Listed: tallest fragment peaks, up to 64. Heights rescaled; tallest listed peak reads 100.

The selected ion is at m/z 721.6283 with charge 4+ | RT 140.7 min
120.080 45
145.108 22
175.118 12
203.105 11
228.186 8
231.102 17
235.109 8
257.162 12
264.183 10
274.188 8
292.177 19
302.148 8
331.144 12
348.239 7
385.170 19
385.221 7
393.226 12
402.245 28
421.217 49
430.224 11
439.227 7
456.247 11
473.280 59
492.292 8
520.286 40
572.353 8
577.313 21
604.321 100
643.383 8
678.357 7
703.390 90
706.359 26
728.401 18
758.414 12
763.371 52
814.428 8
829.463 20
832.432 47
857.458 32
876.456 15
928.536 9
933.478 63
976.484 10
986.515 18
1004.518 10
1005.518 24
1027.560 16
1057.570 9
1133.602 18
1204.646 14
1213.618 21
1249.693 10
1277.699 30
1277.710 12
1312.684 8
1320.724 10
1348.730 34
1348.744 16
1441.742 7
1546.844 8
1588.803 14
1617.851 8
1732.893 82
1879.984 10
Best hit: (+144.10)-FEVGEGIEK(+144.10)APTADFATEVMAQVR (0.75); or (+144.10)-FEVGEGIEK(+144.10)APATDFATEVMAQVR (0.20)
More than one sequence is compatible with the scan.
Assignments (best match): 120.080 is F immonium, 145.108 is cleaved tag, 175.118 is y1, 257.162 is y2-NH3, 264.183 is a1, 274.188 is y2, 292.177 is b1, 331.144 is int. MAQ, 385.170 is int. PTAD, 385.221 is y3-NH3, 393.226 is a2, 402.245 is y3, 421.217 is b2, 473.280 is y4, 492.292 is a3, 520.286 is b3, 572.353 is int. GIEK(+144.10), 577.313 is b4, 604.321 is y5, 678.357 is a5, 703.390 is y6, 706.359 is b5, 763.371 is b6, 814.428 is y7-H2O, 832.432 is y7, 876.456 is b7, 933.478 is y8, 986.515 is y9-H2O, 1004.518 is y9, 1249.693 is a9, 1277.699 is b9, 1348.730 is b10, 1546.844 is b12, 1617.851 is b13, 1732.893 is b14, 1879.984 is b15

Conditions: Taxon: Acidithiobacillus ferrooxidans ATCC 53993. Sample details: strain: ATCC 53993; material: cells; itraq mix: control (114), adapted to 100 mM CdSO4 (115), 60 min shock in 75 mM CdSO4 (116). Digestion enzyme: trypsin. The spectra were recorded on TripleTOF 5600.